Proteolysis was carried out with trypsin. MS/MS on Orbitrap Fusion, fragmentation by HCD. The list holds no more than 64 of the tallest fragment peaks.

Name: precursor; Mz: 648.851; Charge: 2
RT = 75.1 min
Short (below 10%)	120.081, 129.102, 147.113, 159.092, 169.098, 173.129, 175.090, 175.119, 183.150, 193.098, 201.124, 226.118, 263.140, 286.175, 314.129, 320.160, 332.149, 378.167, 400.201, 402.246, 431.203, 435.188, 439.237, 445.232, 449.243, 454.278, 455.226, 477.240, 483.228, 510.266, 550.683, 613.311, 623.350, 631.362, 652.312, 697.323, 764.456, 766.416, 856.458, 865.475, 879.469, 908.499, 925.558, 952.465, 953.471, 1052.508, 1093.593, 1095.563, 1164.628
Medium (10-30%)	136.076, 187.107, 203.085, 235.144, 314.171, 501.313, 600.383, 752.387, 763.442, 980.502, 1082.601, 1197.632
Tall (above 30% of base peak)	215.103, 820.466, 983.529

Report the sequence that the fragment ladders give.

For precursor m/z 648.851 and charge 2+: neutral mass 1295.687 Da.

y series (read from the C-terminus; start 19.018, water plus a proton):
y1 175.119: +156.101 = R
y3 402.246: +227.127 = a gap that fits A + R, or L/I + N, or Q + V (order open)
y4 501.313: +99.067 = V
y5 600.383: +99.070 = V
y6 763.442: +163.059 = Y
y7 820.466: +57.024 = G
y8 983.529: +163.063 = Y
y9 1082.601: +99.072 = V
y10 1197.632: +115.031 = D
What is left from the last y ion to MH+: 99.06 = V

b-ion series, N-terminus onward, starting at 1.007 (a proton):
b2 215.103: +214.096 = a gap that fits D + V (order open)
b3 314.171: +99.068 = V
b4 477.240: +163.069 = Y
b6 697.323: +220.083 = a gap that fits G + Y (order open)

These steps get as far as VDVYGYVV{227.127}R, leaving the gaps open.

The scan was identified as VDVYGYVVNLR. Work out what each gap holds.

227.127: NL, 227.127 by calculation
The peptide's calculated mass is 1295.687 Da.

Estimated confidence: very high, 99%
Fragment annotation: 136.076 [immonium Y] | 175.119 [y1] | 187.107 [a2] | 215.103 [b2] | 235.144 [int(VY-CO)] | 263.140 [int(VY)] | 286.175 [a3] | 314.171 [b3] | 320.160 [int(VYG)] | 378.167 [int(DVY)] | 402.246 [y3] | 435.188 [int(DVYG)] | 449.243 [a4] | 477.240 [b4] | 483.228 [int(VYGY)] | 501.313 [y4] | 600.383 [y5] | 697.323 [b6] | 763.442 [y6] | 820.466 [y7] | 983.529 [y8] | 1082.601 [y9] | 1197.632 [y10]